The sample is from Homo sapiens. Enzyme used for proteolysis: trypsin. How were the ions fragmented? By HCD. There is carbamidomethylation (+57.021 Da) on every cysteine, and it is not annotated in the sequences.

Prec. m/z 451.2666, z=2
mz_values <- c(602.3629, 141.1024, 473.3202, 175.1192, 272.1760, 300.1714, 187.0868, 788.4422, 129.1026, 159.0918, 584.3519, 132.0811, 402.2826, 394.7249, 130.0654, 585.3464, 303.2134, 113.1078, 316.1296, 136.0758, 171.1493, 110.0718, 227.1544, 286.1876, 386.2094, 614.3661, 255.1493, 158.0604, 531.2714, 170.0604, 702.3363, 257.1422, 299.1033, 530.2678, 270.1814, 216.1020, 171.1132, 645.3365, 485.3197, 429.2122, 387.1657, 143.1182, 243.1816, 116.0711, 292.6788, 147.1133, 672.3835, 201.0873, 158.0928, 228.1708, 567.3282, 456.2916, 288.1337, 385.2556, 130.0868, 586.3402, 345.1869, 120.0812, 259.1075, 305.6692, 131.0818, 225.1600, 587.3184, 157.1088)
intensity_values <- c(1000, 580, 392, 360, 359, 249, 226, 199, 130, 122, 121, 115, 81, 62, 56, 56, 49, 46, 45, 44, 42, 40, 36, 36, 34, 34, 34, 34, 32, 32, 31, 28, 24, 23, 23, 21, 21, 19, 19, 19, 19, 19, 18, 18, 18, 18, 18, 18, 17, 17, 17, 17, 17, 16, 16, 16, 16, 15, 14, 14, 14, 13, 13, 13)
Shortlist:
1. LWEAVKR (99%)
Chemical formula: C42H68N12O10 | Theoretical neutral mass: 900.5181 Da | Matched intensity: 63% | Protein match: Activated CDC42 kinase 1 (TNK2, Q07912) | Observed mass: 900.519 Da | Residues whose order the peaks leave open: none
Peak assignments: y5 602.3629; y4 473.3202; y1 175.1192; a2 272.1760; b2 300.1714; y6 788.4422; immonium W 159.0918; y5-H2O 584.3519; y3 402.2826; y6^2 394.7249; y2 303.2134; internal WE 316.1296; y2-NH3 286.1876; y6-NH3^2 386.2094; internal AV 171.1132; b3 429.2122; internal WEA 387.1657; internal AV-CO 143.1182; y5-H2O^2 292.6788; internal EA 201.0873; y1-NH3 158.0928; internal VK 228.1708; y4-NH3 456.2916; internal WE-CO 288.1337; y3-NH3 385.2556; y1-H2O 157.1088